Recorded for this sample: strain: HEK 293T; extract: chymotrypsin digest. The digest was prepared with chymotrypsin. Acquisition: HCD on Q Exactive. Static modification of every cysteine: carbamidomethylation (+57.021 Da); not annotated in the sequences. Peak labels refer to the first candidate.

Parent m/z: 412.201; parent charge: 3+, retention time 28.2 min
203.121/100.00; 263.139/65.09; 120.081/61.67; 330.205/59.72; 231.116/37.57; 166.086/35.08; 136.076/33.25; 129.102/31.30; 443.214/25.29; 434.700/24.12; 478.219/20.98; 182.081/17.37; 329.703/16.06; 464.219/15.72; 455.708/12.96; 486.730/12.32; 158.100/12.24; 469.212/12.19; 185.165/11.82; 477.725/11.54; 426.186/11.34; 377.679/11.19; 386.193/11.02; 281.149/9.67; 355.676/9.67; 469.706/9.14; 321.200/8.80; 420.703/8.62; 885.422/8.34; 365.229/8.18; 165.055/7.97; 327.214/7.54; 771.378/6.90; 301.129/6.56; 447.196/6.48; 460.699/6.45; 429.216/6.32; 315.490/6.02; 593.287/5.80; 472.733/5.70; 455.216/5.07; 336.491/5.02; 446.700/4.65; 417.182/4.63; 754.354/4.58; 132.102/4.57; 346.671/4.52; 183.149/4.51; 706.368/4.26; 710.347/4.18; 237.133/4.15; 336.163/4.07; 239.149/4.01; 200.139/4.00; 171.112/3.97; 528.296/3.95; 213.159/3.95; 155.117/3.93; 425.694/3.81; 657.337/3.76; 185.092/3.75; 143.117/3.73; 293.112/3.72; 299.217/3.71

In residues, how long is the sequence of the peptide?
It contains 10 residues.

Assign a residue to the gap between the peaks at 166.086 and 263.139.
The gap equals 97.053 and corresponds to proline (P), which has a residue mass of 97.053.

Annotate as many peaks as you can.
166.086: y1 +F
263.139: y2 +P
365.229: b3 +KVH
528.296: b4 +Y
657.337: b5 +E
771.378: b6 +N
386.193: b6^2+
885.422: b7 +N
443.214: b7^2+
486.730: b8^2+ +S
754.354: b6-NH3
377.679: b6-NH3^2+
434.700: b7-NH3^2+
477.725: b8-H2O^2+
478.219: b8-NH3^2+
185.092: int. SP
237.133: int. VH
293.112: int. YE
301.129: int. HY
120.081: imm F
136.076: imm Y

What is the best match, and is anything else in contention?
KVHYENNSPF 0.99

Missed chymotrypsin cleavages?
Count: 1. Location: after Y4.

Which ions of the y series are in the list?
y1 and y2.

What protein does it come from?
Dolichyl-diphosphooligosaccharide--protein glycosyltransferase subunit 1 (RPN1, P04843), residues 215 to 224.

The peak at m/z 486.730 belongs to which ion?
m/z 486.730, ion b8^2+, the first 8 residues (KVHYENNS), charge 2+.